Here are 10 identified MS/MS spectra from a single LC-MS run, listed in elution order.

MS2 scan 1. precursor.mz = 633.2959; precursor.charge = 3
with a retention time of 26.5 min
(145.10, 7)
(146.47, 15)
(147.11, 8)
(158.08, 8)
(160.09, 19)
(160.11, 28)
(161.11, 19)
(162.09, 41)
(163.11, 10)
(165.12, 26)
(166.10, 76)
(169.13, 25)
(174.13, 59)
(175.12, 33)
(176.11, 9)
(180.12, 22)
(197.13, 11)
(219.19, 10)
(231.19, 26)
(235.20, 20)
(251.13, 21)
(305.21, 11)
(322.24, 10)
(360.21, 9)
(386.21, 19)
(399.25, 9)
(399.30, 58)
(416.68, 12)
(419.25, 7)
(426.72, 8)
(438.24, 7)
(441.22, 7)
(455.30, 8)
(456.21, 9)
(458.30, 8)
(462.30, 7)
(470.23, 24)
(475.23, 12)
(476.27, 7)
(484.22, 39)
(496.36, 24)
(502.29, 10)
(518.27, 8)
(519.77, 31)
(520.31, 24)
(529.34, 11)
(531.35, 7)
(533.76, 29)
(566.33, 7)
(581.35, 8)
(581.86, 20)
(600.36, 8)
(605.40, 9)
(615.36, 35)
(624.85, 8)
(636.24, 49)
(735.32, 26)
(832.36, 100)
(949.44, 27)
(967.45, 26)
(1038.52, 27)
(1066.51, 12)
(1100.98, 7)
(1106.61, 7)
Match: [+304.2054]-REEC[+58.0055]SVPVC[+58.0055]GQDR
P(correct): 90%
Peak assignments: 175.12 [y1] | 360.21 [b3^2] | 416.68 [y7^2] | 475.23 [y4] | 484.22 [b5^2] | 533.76 [b6^2] | 636.24 [y5] | 735.32 [y6] | 832.36 [y7] | 949.44 [b5-H2O] | 967.45 [b5] | 1038.52 [a6] | 1066.51 [b6]

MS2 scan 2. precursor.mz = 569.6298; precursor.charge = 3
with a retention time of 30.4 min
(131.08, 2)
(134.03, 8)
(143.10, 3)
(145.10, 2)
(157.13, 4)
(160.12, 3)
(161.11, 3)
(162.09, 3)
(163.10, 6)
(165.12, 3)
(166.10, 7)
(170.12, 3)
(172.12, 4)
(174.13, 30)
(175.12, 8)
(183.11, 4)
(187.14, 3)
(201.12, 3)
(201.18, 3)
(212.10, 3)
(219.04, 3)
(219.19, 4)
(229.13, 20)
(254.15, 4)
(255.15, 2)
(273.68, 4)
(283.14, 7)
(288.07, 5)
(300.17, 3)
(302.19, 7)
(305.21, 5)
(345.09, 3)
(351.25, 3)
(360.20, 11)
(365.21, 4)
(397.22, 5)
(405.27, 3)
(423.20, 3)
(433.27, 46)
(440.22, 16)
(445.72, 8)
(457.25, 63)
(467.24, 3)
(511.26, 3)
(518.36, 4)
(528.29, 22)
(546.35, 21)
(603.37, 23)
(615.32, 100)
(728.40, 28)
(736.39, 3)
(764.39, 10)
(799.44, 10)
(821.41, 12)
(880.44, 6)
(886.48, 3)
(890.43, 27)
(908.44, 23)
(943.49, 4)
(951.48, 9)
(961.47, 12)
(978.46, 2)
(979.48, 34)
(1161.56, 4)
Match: [+304.2054]-QLGC[+58.0055]GSAISAPGGAR
P(correct): 90%
Peak assignments: 175.12 [y1] | 183.11 [internal IS-H2O] | 201.12 [internal IS] | 212.10 [internal PGG] | 219.04 [internal GC[+58.0055]] | 229.13 [y5^2] | 283.14 [internal APGG] | 305.21 [cleaved tag] | 360.20 [y4] | 405.27 [a1] | 433.27 [b1] | 440.22 [y5-NH3] | 457.25 [y5] | 511.26 [y6-NH3] | 518.36 [a2] | 528.29 [y6] | 546.35 [b2] | 603.37 [b3] | 615.32 [y7] | 728.40 [y8] | 736.39 [a4] | 764.39 [b4] | 799.44 [y9] | 821.41 [b5] | 880.44 [a6] | 886.48 [y10] | 890.43 [b6-H2O] | 908.44 [b6] | 943.49 [y11] | 951.48 [a7] | 961.47 [b7-H2O] | 979.48 [b7]

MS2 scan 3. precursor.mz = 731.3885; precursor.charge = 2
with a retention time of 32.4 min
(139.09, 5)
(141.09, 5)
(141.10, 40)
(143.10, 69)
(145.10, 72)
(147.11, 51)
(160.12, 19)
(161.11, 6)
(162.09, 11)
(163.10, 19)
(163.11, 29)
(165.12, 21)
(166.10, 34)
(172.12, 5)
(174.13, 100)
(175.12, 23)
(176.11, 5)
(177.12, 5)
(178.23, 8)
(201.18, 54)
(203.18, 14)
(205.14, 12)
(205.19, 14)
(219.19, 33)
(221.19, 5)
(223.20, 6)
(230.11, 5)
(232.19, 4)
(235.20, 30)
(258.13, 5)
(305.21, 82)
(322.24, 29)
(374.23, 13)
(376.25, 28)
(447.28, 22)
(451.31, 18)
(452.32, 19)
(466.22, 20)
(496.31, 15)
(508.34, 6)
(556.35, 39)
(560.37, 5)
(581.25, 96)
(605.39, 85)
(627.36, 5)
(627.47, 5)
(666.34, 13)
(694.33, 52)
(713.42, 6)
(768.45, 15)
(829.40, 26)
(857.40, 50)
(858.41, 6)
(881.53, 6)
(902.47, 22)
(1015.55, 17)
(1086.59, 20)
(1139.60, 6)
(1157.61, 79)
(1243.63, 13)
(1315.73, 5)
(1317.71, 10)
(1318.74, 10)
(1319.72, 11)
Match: [+304.2054]-C[+58.0055]DLYPGK[+304.2054]
P(correct): 90%
Peak assignments: 305.21 [cleaved tag] | 451.31 [y1] | 466.22 [b1] | 508.34 [y2] | 581.25 [b2] | 605.39 [y3] | 666.34 [a3] | 694.33 [b3] | 768.45 [y4] | 829.40 [a4] | 857.40 [b4] | 881.53 [y5]

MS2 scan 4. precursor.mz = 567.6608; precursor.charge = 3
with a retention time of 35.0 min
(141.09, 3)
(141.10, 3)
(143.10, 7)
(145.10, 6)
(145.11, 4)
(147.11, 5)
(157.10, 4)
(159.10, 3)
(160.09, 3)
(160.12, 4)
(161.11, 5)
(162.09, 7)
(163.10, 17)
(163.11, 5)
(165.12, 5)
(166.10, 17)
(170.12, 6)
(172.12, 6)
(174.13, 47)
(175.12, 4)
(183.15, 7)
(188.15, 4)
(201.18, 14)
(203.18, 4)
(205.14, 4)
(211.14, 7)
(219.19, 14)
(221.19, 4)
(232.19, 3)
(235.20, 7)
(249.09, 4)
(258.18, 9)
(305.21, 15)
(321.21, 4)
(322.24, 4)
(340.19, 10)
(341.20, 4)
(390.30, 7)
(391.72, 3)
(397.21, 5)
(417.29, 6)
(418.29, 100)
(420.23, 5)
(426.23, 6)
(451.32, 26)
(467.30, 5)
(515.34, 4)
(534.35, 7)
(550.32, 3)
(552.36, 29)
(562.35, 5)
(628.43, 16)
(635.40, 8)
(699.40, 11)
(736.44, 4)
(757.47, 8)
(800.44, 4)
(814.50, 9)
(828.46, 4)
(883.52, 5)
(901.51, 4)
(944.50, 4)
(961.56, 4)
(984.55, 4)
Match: (+304.21)-LPLEGSTM(+15.99)TK(+304.21)
P(correct): 99%
Peak assignments: 183.15 [internal PL-CO] | 211.14 [internal PL] | 249.09 [internal TM(+15.99)] | 305.21 [cleaved tag] | 340.19 [internal PLE] | 341.20 [y3-H2O^2] | 390.30 [a1] | 391.72 [y4-H2O^2] | 397.21 [internal PLEG] | 418.29 [b1] | 451.32 [y1] | 515.34 [b2] | 534.35 [y2-H2O] | 552.36 [y2] | 628.43 [b3] | 635.40 [y3-CH4SO] | 699.40 [y3] | 757.47 [b4] | 800.44 [y4] | 814.50 [b5] | 883.52 [b6-H2O] | 901.51 [b6] | 944.50 [y6] | 984.55 [b7-H2O]

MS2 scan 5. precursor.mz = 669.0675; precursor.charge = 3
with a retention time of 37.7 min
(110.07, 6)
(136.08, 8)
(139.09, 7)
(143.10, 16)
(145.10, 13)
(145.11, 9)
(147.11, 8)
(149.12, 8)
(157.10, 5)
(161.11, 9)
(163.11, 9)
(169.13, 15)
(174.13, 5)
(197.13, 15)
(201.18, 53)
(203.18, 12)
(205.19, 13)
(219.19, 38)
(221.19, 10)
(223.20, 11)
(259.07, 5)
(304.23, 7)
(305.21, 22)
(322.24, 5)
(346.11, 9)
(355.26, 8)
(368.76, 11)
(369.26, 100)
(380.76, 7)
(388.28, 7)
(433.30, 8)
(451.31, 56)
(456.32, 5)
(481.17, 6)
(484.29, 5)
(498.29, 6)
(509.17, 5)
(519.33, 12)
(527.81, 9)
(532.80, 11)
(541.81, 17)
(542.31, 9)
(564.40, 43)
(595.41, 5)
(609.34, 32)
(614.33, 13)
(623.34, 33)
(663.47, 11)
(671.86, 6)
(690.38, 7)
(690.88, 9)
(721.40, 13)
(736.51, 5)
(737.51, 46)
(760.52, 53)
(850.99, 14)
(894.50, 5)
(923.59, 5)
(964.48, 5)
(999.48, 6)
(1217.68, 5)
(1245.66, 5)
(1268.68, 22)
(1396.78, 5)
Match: [+304.2054]-K[+304.2054]PC[+58.0055]SYPVIK[+304.2054]
P(correct): 90%
Peak assignments: 136.08 [immonium Y] | 169.13 [internal PV-CO] | 197.13 [internal PV] | 259.07 [internal PC[+58.0055]] | 305.21 [cleaved tag] | 346.11 [internal PC[+58.0055]S] | 369.26 [b1^2] | 380.76 [y4^2] | 433.30 [y1-H2O] | 451.31 [y1] | 498.29 [b3^2] | 532.80 [b4-H2O^2] | 541.81 [b4^2] | 564.40 [y2] | 614.33 [b5-H2O^2] | 623.34 [b5^2] | 663.47 [y3] | 671.86 [b6^2] | 721.40 [b7^2] | 737.51 [b1] | 760.52 [y4] | 923.59 [y5] | 1217.68 [a5] | 1245.66 [b5] | 1268.68 [y8]

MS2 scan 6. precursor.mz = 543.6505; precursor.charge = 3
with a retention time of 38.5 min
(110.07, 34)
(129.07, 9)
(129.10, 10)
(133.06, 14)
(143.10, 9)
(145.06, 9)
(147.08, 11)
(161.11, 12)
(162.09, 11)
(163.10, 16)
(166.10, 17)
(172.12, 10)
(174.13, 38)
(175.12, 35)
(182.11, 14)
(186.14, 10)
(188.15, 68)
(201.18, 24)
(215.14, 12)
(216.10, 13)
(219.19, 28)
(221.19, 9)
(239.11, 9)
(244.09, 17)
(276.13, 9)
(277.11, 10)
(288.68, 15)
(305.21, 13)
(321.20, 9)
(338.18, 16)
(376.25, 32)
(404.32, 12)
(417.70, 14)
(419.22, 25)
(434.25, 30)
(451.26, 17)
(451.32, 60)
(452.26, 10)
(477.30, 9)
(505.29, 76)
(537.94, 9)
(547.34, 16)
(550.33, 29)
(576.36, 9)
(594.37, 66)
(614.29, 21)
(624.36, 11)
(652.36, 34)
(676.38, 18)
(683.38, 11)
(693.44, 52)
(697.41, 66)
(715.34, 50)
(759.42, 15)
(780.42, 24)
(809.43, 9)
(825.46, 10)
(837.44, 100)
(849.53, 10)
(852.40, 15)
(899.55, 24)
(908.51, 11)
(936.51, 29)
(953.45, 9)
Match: (+304.21)-AEFQGVLEK(+304.21)
P(correct): 99%
Peak assignments: 305.21 [cleaved tag] | 376.25 [b1] | 451.32 [y1] | 477.30 [a2] | 505.29 [b2] | 624.36 [a3] | 652.36 [b3] | 693.44 [y3] | 780.42 [b4] | 837.44 [b5] | 849.53 [y5] | 908.51 [a6] | 936.51 [b6]

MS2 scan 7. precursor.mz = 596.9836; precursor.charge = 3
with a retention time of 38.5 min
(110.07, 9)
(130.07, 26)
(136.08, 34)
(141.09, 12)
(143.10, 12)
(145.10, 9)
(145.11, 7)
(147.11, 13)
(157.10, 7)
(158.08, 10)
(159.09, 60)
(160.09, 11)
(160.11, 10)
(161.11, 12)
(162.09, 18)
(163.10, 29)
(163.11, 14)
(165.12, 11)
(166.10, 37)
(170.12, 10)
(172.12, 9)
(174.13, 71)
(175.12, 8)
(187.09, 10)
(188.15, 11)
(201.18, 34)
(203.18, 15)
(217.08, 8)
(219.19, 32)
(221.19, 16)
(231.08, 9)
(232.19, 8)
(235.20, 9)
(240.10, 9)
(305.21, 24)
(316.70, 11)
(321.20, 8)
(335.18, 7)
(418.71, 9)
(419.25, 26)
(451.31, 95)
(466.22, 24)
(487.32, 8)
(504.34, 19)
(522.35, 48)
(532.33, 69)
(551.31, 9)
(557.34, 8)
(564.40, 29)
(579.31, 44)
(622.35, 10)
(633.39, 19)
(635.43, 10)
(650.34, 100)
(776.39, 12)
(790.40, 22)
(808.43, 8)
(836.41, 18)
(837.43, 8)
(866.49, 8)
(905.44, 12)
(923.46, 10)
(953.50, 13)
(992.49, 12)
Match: [+304.2054]-C[+58.0055]LAWSSEQAK[+304.2054]
P(correct): 90%
Peak assignments: 159.09 [immonium W] | 305.21 [cleaved tag] | 451.31 [y1] | 466.22 [b1] | 504.34 [y2-H2O] | 522.35 [y2] | 551.31 [a2] | 579.31 [b2] | 622.35 [a3] | 633.39 [y3-NH3] | 650.34 [b3] | 808.43 [a4] | 836.41 [b4] | 866.49 [y5] | 905.44 [b5-H2O] | 923.46 [b5] | 953.50 [y6] | 992.49 [b6-H2O]

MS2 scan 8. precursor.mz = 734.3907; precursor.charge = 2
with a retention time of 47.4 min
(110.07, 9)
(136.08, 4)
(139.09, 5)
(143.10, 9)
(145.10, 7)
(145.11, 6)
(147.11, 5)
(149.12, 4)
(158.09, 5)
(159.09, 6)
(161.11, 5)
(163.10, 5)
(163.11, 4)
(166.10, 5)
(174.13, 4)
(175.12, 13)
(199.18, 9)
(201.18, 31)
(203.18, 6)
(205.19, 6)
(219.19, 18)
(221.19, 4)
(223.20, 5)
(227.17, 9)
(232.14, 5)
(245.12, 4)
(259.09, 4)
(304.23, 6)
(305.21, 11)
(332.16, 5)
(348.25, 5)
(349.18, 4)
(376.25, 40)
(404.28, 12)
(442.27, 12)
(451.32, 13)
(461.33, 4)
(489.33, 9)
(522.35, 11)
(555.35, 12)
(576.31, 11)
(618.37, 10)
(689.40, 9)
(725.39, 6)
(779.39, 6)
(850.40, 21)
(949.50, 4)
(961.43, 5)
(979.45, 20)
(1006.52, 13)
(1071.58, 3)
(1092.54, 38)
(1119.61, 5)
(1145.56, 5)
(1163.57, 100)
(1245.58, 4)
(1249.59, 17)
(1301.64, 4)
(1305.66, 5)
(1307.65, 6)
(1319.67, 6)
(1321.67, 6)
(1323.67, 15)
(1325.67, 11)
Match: [+304.2054]-ALEC[+58.0055]IGGISSR
P(correct): 90%
Peak assignments: 158.09 [y1-NH3] | 175.12 [y1] | 245.12 [y2-NH3] | 332.16 [y3-NH3] | 348.25 [a1] | 349.18 [y3] | 376.25 [b1] | 461.33 [a2] | 489.33 [b2] | 576.31 [y6] | 618.37 [b3] | 689.40 [y7] | 725.39 [p-H2O^2] | 779.39 [b4] | 850.40 [y8] | 949.50 [b6] | 961.43 [y9-H2O] | 979.45 [y9] | 1006.52 [b7] | 1092.54 [y10] | 1119.61 [b8]

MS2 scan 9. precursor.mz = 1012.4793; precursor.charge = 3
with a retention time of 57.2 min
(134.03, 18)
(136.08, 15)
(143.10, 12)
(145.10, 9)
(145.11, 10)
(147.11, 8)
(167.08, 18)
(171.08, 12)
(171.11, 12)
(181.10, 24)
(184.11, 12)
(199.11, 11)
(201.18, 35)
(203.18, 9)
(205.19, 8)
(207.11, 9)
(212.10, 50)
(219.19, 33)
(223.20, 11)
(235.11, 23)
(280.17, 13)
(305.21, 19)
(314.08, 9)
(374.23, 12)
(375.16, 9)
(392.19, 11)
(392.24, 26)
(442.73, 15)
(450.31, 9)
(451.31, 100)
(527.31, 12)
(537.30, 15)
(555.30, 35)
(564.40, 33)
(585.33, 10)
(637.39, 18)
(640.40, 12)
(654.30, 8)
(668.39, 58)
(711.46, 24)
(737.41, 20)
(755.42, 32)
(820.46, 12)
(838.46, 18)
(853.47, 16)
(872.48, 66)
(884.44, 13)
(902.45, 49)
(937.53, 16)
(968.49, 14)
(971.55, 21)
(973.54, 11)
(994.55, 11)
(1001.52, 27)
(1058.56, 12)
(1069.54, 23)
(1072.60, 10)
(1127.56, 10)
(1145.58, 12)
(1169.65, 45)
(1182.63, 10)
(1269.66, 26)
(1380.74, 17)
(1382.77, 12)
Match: [+304.2054]-SYLSM[+15.9949]VGSC[+58.0055]C[+58.0055]TSPNPTVC[+58.0055]FLK[+304.2054]
P(correct): 90%
Peak assignments: 136.08 [immonium Y] | 171.11 [internal PT-CO] | 181.10 [internal PT-H2O] | 184.11 [internal PN-CO] | 199.11 [internal PT] | 212.10 [internal PN] | 305.21 [cleaved tag] | 392.24 [b1] | 451.31 [y1] | 527.31 [a2] | 537.30 [b2-H2O] | 555.30 [b2] | 564.40 [y2] | 585.33 [y7^2] | 640.40 [a3] | 668.39 [b3] | 711.46 [y3] | 737.41 [b4-H2O] | 755.42 [b4] | 838.46 [b5-CH4SO] | 872.48 [y4] | 884.44 [b5-H2O] | 902.45 [b5] | 937.53 [b6-CH4SO] | 971.55 [y5] | 994.55 [b7-CH4SO] | 1001.52 [b6] | 1058.56 [b7] | 1072.60 [y6] | 1127.56 [b8-H2O] | 1145.58 [b8] | 1169.65 [y7] | 1380.74 [y9]

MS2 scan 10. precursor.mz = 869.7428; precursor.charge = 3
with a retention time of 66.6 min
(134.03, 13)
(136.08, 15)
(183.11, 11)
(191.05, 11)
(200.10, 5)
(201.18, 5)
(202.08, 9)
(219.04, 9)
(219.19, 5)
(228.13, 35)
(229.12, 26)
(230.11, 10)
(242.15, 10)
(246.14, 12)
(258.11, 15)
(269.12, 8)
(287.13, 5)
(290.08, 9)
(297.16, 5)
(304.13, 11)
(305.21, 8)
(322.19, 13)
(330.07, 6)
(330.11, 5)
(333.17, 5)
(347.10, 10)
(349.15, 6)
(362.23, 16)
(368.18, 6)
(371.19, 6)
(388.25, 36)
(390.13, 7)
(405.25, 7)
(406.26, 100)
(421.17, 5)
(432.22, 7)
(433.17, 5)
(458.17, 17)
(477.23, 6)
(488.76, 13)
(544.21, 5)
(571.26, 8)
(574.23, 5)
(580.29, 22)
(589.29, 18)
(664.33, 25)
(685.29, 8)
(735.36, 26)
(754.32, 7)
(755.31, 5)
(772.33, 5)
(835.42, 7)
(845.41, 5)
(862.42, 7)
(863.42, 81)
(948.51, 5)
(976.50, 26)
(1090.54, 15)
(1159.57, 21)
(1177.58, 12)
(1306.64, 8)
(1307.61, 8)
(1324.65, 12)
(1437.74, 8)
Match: [+304.2054]-TPC[+58.0055]AQLNSFLQEYGTQGC[+58.0055]QV
P(correct): 90%
Peak assignments: 136.08 [immonium Y] | 191.05 [internal GC[+58.0055]-CO] | 200.10 [internal AQ] | 202.08 [internal NS] | 219.04 [internal GC[+58.0055]] | 228.13 [y2-H2O] | 229.12 [y2-NH3] | 230.11 [internal TQ] | 242.15 [internal QL] | 246.14 [y2] | 258.11 [internal QE] | 269.12 [internal GTQ-H2O] | 287.13 [internal GTQ] | 290.08 [internal C[+58.0055]Q] | 305.21 [cleaved tag] | 330.11 [internal PC[+58.0055]A] | 347.10 [internal QGC[+58.0055]] | 349.15 [internal NSF] | 371.19 [internal LQE] | 390.13 [y3-NH3] | 406.26 [b1] | 421.17 [internal QEY] | 664.33 [b3] | 735.36 [b4] | 845.41 [b5-H2O] | 863.42 [b5] | 948.51 [a6] | 976.50 [b6] | 1090.54 [b7] | 1159.57 [b8-H2O] | 1177.58 [b8] | 1306.64 [b9-H2O] | 1307.61 [b9-NH3] | 1324.65 [b9] | 1437.74 [b10]

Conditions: Sample organism: Bos taurus. The study examines how infection with the liver fluke Fasciola gigantica changes the serum proteome of water buffaloes, in search of diagnostic biomarkers. Infected and mock-infected buffaloes were sampled at 3, 42 and 70 days post-infection, and pooled serum samples were compared by iTRAQ 8-plex labelling. Selected proteins were then validated by PRM. Recorded for this sample: material: serum; extract: abundant protein depletion (ProteoMiner), tryptic peptides. The proteins were cleaved with trypsin. Instrument: LTQ Orbitrap; fragmentation: HCD.